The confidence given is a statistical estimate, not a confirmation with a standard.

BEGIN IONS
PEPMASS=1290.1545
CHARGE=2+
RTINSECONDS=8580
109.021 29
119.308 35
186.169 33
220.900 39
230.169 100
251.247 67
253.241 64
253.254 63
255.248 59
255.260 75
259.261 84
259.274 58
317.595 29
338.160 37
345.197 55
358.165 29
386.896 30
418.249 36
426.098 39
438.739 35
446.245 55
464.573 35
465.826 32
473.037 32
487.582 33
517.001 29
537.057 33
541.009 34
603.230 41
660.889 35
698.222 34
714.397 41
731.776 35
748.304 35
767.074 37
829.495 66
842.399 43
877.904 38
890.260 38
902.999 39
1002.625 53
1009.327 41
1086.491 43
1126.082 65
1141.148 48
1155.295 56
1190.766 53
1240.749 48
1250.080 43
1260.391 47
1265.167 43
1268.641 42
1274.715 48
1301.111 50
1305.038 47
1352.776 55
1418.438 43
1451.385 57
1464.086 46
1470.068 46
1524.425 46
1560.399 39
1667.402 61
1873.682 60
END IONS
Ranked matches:
1. (tmt)-DTPENNADTPFAFTPENIK(tmt) (0.60)
Measured neutral mass: 2578.294 Da
Annotated peaks: cleaved tag (230.169) | b1 (345.197) | a2 (418.249) | b2 (446.245) | y5 (829.495) | b8 (1086.491)

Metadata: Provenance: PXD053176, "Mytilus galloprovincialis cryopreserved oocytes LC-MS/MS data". The sample is from Mytilus galloprovincialis. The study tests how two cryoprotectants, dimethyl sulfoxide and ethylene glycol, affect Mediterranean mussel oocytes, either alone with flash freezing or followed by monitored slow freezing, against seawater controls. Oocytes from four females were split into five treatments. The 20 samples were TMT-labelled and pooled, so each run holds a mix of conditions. Sample details: material: oocytes; multiplexed conditions: seawater control, DMSO 1.5 M, ethylene glycol 1.5 M, each cryoprotectant with flash freezing or monitored slow freezing; fraction: 3. enzyme=trypsin. Instrument for these spectra: LTQ Orbitrap Elite.